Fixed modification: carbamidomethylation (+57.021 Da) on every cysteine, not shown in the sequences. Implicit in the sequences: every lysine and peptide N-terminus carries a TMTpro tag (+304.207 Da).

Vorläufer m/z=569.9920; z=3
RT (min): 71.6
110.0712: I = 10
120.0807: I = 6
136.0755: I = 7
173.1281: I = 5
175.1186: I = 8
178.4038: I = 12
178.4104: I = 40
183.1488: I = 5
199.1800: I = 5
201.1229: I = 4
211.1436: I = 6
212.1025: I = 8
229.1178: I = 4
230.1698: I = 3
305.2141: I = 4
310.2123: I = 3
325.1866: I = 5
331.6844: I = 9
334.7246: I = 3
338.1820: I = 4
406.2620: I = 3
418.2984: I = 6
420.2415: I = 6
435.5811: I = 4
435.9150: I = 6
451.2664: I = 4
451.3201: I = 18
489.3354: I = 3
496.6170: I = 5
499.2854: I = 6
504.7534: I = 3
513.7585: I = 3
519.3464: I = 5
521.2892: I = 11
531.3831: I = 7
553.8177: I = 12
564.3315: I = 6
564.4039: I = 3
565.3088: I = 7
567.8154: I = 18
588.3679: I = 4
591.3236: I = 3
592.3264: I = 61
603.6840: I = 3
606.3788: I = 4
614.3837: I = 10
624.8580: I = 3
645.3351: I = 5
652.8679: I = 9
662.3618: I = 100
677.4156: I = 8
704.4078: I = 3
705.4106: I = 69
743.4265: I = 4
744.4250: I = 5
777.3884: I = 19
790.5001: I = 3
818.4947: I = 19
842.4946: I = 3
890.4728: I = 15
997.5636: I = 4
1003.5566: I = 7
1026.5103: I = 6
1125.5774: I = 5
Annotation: 175.1186 -> y1, 338.1820 -> y2, 451.2664 -> y3, 565.3088 -> y4, 662.3618 -> y5, 331.6844 -> y5++, 777.3884 -> y6, 890.4728 -> y7, 1003.5566 -> y8, 420.2415 -> b1, 521.2892 -> b2, 592.3264 -> b3, 705.4106 -> b4, 818.4947 -> b5, 645.3351 -> y5-NH3, 564.3315 -> a3, 677.4156 -> a4, 790.5001 -> a5, 201.1229 -> internal LD-CO, 212.1025 -> internal PN, 229.1178 -> internal LD, 325.1866 -> internal PNI, 136.0755 -> Imm-Y, 305.2141 -> tag ion
Match: DTALLLDPNIYR 0.99
Mods: only the fixed ones
Elemental formula: C71[13C]7H127N17[15N]2O23
Theoretical neutral mass: 1706.9528 Da
Mass error: +0.8 ppm
Matched intensity: 60%
Bond coverage: 11 of 11
Residues the ladder does not order: none

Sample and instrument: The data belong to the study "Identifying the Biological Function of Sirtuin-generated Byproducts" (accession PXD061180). The sample analysed here came from Homo sapiens. Experimental condition: strain: HCT116; material: cell lysate; extract: soluble fraction after 48-58 °C heat gradient; multiplexed treatments: water control, O-acetyl-ADP-ribose, ADP-ribose, nicotinamide, NAD, AMP (1 mM each). Protease used: trypsin. For these measurements the instrument was Orbitrap Fusion Lumos and fragmentation was done by HCD.